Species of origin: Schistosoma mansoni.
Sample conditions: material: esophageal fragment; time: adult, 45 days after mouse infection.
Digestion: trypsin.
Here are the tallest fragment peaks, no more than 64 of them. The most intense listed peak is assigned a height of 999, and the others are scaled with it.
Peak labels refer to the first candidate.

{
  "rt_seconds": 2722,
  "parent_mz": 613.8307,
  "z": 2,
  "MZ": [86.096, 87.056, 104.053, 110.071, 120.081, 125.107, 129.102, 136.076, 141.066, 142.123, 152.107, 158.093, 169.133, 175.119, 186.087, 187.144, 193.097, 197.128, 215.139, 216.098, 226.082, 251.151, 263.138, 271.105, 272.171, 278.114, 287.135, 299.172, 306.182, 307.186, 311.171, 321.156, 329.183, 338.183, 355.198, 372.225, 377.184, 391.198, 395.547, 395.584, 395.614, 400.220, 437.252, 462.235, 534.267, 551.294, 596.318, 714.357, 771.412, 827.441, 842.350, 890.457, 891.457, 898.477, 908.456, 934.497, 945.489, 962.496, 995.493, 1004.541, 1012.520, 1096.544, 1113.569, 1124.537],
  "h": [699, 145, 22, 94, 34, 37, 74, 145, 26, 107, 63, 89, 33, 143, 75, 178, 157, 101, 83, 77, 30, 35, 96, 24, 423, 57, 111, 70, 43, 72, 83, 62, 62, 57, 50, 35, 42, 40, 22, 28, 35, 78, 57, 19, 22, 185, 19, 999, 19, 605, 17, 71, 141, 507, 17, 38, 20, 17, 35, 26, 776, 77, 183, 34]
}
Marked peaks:
y1 +R: 175.119
y2 +Y: 338.183
y3 +V: 437.252
y4 +N: 551.294
y5 +Y: 714.357
y6 +L: 827.441
y7 +A: 898.477
y8 +N: 1012.520
y9 +T: 1113.569
b2 +LT: 215.139
b3 +N: 329.183
b4 +A: 400.220
y1-NH3: 158.093
y2-NH3: 321.156
y4-NH3: 534.267
y8-NH3: 995.493
y9-NH3: 1096.544
b2-H2O: 197.128
b3-H2O: 311.171
a2: 187.144
a4: 372.225
int NA: 186.087
int TN: 216.098
int VY: 263.138
int YN: 278.114
int TNA: 287.135
int NAL: 299.172
int YNV: 377.184
int LYN: 391.198
int NALY: 462.235
immonium L/I: 86.096
immonium N: 87.056
immonium Y: 136.076
Leading candidate: LTNALYNVYR [almost certain, 99%]
PTMs: none
Theoretical neutral mass: 1225.6455 Da
Share of listed intensity explained: 77%
Precursor neutral mass: 1225.647 Da
Order not fixed by the main ion series: none